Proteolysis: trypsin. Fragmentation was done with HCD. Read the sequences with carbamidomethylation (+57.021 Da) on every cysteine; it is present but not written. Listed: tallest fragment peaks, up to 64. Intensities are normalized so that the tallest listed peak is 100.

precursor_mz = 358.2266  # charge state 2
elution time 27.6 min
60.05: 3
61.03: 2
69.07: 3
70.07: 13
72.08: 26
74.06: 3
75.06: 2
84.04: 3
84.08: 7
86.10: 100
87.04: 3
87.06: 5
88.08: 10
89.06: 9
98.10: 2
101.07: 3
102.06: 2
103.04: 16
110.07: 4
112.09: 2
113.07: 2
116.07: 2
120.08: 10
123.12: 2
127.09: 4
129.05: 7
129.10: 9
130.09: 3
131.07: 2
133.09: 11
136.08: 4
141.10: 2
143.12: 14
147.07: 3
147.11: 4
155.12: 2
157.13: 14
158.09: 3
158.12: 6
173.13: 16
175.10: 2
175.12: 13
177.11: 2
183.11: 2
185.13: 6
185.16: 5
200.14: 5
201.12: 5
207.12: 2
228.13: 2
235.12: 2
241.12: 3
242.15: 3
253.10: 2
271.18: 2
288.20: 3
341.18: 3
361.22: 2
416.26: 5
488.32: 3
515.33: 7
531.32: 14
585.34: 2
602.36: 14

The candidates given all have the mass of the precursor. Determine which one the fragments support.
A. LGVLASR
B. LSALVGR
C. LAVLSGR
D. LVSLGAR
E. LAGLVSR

Answer E: LAGLVSR.

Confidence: fairly confident
Fragment ions: 60.05 = imm(S) | 72.08 = imm(V) | 86.10 = imm(L/I) | 112.09 = imm(R-NH3) | 157.13 = a2 | 158.09 = y1-NH3 | 175.12 = y1 | 185.13 = b2 | 242.15 = b3 | 361.22 = y3 | 531.32 = y5 | 585.34 = y6-NH3 | 602.36 = y6